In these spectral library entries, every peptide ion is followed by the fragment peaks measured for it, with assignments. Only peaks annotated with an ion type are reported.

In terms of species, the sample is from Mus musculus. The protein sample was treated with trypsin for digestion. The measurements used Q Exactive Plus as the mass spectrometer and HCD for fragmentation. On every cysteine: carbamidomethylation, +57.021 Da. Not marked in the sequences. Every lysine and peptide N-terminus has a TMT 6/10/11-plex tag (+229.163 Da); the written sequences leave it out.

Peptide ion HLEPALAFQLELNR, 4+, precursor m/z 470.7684
  101.071/109 (imm(Q))
  102.055/38 (imm(E))
  112.087/20 (imm(R-NH3))
  120.081/999 (imm(F))
  141.102/54 (PA-CO internal)
  158.092/37 (y1-NH3)
  169.096/113 (PA internal)
  175.118/157 (y1)
  191.117/37 (AF-CO internal)
  215.138/58 (LE-CO internal)
  219.112/16 (AF internal)
  225.122/41 (LE-H2O internal)
  227.102/33 (EP internal)
  228.133/17 (LN internal)
  230.169/42 (whole tag)
  240.659/14 (b2²⁺)
  243.133/51 (LE internal)
  272.134/89 (y2-NH3)
  276.133/40 (FQ internal)
  282.180/60 (PAL internal)
  289.161/52 (y2)
  305.180/102 (b3²⁺)
  339.232/21 (a1)
  353.219/18 (PALA internal)
  353.706/591 (b4²⁺)
  367.228/149 (b1)
  377.712/22 (y6-H2O²⁺)
  380.219/24 (b5-H2O²⁺)
  385.218/36 (y3-NH3)
  389.225/592 (b5²⁺)
  402.244/186 (y3)
  445.767/176 (b6²⁺)
  480.312/98 (b2)
  481.285/72 (b7²⁺)
  513.276/48 (y4-H2O)
  514.261/13 (y4-NH3)
  531.287/257 (y4)
  581.358/14 (a3)
  609.353/327 (b3)
  644.370/222 (y5)
  706.406/14 (b4)
  749.447/32 (a5)
  754.416/14 (y6-H2O)
  755.401/78 (y6-NH3)
  772.428/35 (y6)
  777.442/268 (b5)
  862.530/15 (a6)
  890.526/55 (b6)
  961.563/53 (b7)
Match confidence: confident, 99%

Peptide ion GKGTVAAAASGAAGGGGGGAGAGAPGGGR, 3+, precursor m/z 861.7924
  175.118/96 (y1)
  198.086/59 (ASG-H2O internal)
  216.097/71 (ASG internal)
  230.169/117 (whole tag)
  269.123/93 (PGGG internal)
  286.150/84 (y7²⁺)
  346.182/52 (y4)
  401.761/187 (b4²⁺)
  426.207/206 (y5-NH3)
  443.234/570 (y5)
  451.295/340 (b5²⁺)
  486.813/672 (b6²⁺)
  514.270/63 (y6)
  522.332/931 (b7²⁺)
  557.850/999 (b8²⁺)
  571.292/216 (y7)
  593.369/697 (b9²⁺)
  627.879/116 (b10-H2O²⁺)
  636.884/380 (b10²⁺)
  642.331/76 (y8)
  656.390/386 (b11-H2O²⁺)
  665.395/464 (b11²⁺)
  699.350/245 (y9)
  700.913/405 (b12²⁺)
  736.431/134 (b13²⁺)
  736.932/166 (b13²⁺ iso1)
  764.943/67 (b14²⁺)
  770.387/80 (y10)
  793.453/54 (b15²⁺)
  802.513/65 (b4)
  827.407/102 (y11)
  856.124/53 (p-NH3³⁺)
  884.428/99 (y12)
  901.583/99 (b5)
  941.450/113 (y13)
  972.617/116 (b6)
  998.469/145 (y14)
  1043.656/118 (b7)
  1055.492/177 (y15)
  1112.514/486 (y16)
  1114.694/113 (b8)
  1183.550/274 (y17)
  1185.728/66 (b9)
  1254.589/69 (y18)
  1311.610/132 (y19)
  1398.641/130 (y20)
  1469.673/59 (y21)
Match confidence: confident, 99%

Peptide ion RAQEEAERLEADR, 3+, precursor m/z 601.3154
  102.055/172 (imm(E))
  112.087/98 (imm(R-NH3))
  158.092/178 (y1-NH3)
  175.119/999 (y1)
  230.170/478 (whole tag)
  273.119/54 (y2-NH3)
  361.182/84 (y3)
  380.210/87 (y6²⁺)
  480.249/132 (y8²⁺)
  544.771/53 (y9²⁺)
  568.343/44 (b3-NH3)
  591.809/49 (b8-NH3²⁺)
  592.309/64 (b8-NH3²⁺ iso1)
  595.313/79 (p-H2O³⁺)
  595.642/468 (p-NH3³⁺)
  595.976/606 (p-NH3³⁺ iso1)
  603.310/74 (y5)
  697.383/48 (b4-NH3)
  708.839/45 (y12²⁺)
  714.407/51 (b4)
  805.898/75 (b12-NH3²⁺)
  814.415/210 (b12²⁺)
  826.425/29 (b5-NH3)
  843.450/61 (b5)
Match confidence: confident, 99%